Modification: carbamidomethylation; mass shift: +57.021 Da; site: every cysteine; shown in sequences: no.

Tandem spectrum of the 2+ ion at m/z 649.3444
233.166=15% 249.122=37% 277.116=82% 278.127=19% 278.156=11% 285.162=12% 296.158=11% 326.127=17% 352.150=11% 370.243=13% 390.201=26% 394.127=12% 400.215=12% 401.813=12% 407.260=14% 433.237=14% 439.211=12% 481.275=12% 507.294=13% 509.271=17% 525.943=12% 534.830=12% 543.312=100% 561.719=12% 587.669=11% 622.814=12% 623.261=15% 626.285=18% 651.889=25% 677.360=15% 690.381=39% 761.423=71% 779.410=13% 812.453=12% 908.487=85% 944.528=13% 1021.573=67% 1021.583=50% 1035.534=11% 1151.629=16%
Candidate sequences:
- FELFAFPTTPK, probability 99%
Modifications: none; Precursor error: -0.9 ppm; Intensity explained: 51%; Backbone bonds with an ion: 5 of 10; Protein's organism: Caulobacter vibrioides; Residues whose order the peaks leave open: F1-E2, P7-K11
Fragment matches: 543.312 -> y5, 908.487 -> y8, 277.116 -> b2, 761.423 -> y7, 1021.573 -> y9, 690.381 -> y6, 249.122 -> a2, 390.201 -> b3

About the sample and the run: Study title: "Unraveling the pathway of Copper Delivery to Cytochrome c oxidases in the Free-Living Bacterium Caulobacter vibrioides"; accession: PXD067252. The sample is from Caulobacter vibrioides NA1000. Sample details: strain: NA1000; material: whole cells. The protease used was trypsin. Instrument for these spectra: timsTOF Pro.